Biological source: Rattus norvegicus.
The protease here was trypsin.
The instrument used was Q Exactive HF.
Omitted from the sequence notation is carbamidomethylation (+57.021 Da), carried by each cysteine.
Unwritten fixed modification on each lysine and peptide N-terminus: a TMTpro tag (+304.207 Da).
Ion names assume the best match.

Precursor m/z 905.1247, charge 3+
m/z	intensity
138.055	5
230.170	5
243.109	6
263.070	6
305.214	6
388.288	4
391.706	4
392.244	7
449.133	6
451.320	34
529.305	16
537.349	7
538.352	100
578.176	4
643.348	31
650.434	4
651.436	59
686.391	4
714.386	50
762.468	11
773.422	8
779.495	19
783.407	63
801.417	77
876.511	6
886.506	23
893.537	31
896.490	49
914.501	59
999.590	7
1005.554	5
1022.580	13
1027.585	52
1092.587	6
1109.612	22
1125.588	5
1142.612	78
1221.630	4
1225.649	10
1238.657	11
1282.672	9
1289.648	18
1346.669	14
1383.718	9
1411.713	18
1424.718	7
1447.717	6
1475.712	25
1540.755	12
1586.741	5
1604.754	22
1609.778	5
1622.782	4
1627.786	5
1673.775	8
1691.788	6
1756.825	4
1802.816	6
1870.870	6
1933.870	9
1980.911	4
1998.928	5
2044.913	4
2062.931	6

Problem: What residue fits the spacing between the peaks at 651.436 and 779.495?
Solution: They sit 128.059 apart, and that matches glutamine (Q) (residue mass 128.059).

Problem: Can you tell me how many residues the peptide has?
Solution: 19 amino acid residues.

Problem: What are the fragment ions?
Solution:
ion	m/z
y1 +K	451.320
y2 +S	538.352
y3 +L	651.436
y4 +Q	779.495
y5 +N	893.537
y6 +E	1022.580
y7 +S	1109.612
y8 +E	1238.657
y10 +GE	1424.718
b1 +S	392.244
b2 +H	529.305
b3 +N	643.348
b4 +A	714.386
b5 +S	801.417
b6 +I	914.501
b7 +I	1027.585
b8 +D	1142.612
b9 +M[Oxidation]	1289.648
b10 +G	1346.669
b11 +E	1475.712
b12 +E	1604.754
b13 +S	1691.788
b16 +ENQ	2062.931
y4-17	762.468
y5-17	876.511
y6-17	1005.554
y7-17	1092.587
y8-17	1221.630
y12-64	1622.782
b5-18	783.407
b6-18	896.490
b8-17	1125.588
b9-64	1225.649
b10-64	1282.672
b11-64	1411.713
b12-64	1540.755
b12-18	1586.741
b13-64	1627.786
b13-18	1673.775
b14-64	1756.825
b14-18	1802.816
b15-64	1870.870
b16-64	1998.928
b16-18	2044.913
a4	686.391
a5	773.422
a6	886.506
a7	999.590
a11	1447.717
NQ internal	243.109
DM[Oxidation] internal	263.070
DM[Oxidation]GE internal	449.133
tag ion	305.214

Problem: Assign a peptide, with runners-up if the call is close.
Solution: SHNASIIDM[Oxidation]GEESENQLSK
Chance of being right: 0.99

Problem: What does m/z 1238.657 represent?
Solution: The peak at m/z 1238.657 comes from y8, that is, the last 8 residues (ESENQLSK), charge 1+.

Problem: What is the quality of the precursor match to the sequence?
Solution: Theory gives m/z 905.1247; the error is then 0.0 ppm.

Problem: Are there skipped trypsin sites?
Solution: No site was missed.

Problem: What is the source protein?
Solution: Calcium-dependent secretion activator 1 (Cadps, Q62717), residues 371 to 389.